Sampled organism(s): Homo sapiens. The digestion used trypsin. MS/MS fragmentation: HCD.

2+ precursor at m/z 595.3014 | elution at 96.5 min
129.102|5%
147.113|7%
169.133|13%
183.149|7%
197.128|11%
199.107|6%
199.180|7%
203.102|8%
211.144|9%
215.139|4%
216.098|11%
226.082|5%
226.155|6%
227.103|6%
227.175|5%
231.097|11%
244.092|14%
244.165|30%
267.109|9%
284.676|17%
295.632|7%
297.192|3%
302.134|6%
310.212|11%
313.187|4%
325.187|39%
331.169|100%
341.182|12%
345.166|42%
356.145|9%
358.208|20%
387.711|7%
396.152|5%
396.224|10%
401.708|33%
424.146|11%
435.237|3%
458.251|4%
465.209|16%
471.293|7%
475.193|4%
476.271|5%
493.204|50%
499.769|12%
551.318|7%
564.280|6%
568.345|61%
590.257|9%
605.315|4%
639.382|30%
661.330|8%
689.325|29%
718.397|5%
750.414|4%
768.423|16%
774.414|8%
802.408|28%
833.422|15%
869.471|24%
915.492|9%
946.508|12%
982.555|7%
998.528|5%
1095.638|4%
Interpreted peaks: 147.11 [y1 +K], 476.27 [y4 +SEL], 605.32 [y5 +E], 718.40 [y6 +L], 833.42 [y7 +D], 946.51 [y8 +I], 244.09 [b2 +NE], 129.10 [y1-H2O], 226.08 [b2-H2O], 216.10 [a2]
Sequences that fit:
1) NEIDLESELK, 90%
Mods: none | Molecular formula: C50H84N12O21 | Mass error: +0.7 ppm | Matched intensity: 9% | Bond coverage: 6 of 9 | Source protein: Isoform 3 of Mannan-binding lectin serine protease 1 (MASP1, P48740-3) | Taxon: Homo sapiens | Observed mass: 1188.588 Da